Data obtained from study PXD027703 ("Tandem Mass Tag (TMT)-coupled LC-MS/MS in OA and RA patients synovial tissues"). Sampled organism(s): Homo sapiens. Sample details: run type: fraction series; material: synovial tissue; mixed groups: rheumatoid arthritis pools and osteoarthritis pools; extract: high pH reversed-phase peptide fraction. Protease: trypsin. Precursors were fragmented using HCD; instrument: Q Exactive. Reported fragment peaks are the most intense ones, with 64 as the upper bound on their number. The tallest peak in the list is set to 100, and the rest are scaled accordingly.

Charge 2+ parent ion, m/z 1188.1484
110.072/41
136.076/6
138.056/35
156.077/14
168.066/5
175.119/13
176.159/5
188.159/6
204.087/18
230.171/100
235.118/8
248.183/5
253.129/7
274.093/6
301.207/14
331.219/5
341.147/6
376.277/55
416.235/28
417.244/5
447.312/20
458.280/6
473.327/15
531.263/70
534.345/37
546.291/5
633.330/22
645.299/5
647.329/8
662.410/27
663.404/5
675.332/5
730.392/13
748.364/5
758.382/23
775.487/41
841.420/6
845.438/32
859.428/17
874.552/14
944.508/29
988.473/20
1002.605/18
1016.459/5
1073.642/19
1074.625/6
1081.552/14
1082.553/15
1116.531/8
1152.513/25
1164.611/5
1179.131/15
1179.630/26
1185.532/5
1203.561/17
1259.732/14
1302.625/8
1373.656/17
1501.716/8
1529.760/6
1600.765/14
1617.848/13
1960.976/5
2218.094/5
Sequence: (tmt)-ADDGGLTEQSVAQVLQSAK(tmt) (near certain)
Mods: a TMT 6/10/11-plex tag on the N-terminus and a TMT 6/10/11-plex tag on K19
Elemental formula: C95[13C]8H173N25[15N]2O36
Monoisotopic mass: 2374.2746 Da
Matched intensity: 61%
Protein's organism: Homo sapiens
Ions assigned:
110.072/41 [n/a]
136.076/6 [n/a]
138.056/35 [n/a]
156.077/14 [n/a]
168.066/5 [n/a]
175.119/13 [n/a]
176.159/5 [n/a]
188.159/6 [n/a]
204.087/18 [n/a]
230.171/100 [whole tag]
235.118/8 [n/a]
248.183/5 [n/a]
253.129/7 [n/a]
274.093/6 [n/a]
301.207/14 [b1]
331.219/5 [n/a]
341.147/6 [n/a]
376.277/55 [y1]
416.235/28 [b2]
417.244/5 [n/a]
447.312/20 [y2]
458.280/6 [n/a]
473.327/15 [n/a]
531.263/70 [b3]
534.345/37 [y3]
546.291/5 [n/a]
633.330/22 [n/a]
645.299/5 [b5]
647.329/8 [n/a]
662.410/27 [y4]
663.404/5 [n/a]
675.332/5 [n/a]
730.392/13 [a6]
748.364/5 [n/a]
758.382/23 [b6]
775.487/41 [y5]
841.420/6 [b7-H2O]
845.438/32 [n/a]
859.428/17 [b7]
874.552/14 [y6]
944.508/29 [n/a]
988.473/20 [b8]
1002.605/18 [y7]
1016.459/5 [n/a]
1073.642/19 [y8]
1074.625/6 [n/a]
1081.552/14 [n/a]
1082.553/15 [n/a]
1116.531/8 [b9]
1152.513/25 [n/a]
1164.611/5 [n/a]
1179.131/15 [prec-H2O++]
1179.630/26 [prec-NH3++]
1185.532/5 [b10-H2O]
1203.561/17 [b10]
1259.732/14 [y10]
1302.625/8 [b11]
1373.656/17 [b12]
1501.716/8 [b13]
1529.760/6 [n/a]
1600.765/14 [b14]
1617.848/13 [n/a]
1960.976/5 [n/a]
2218.094/5 [n/a]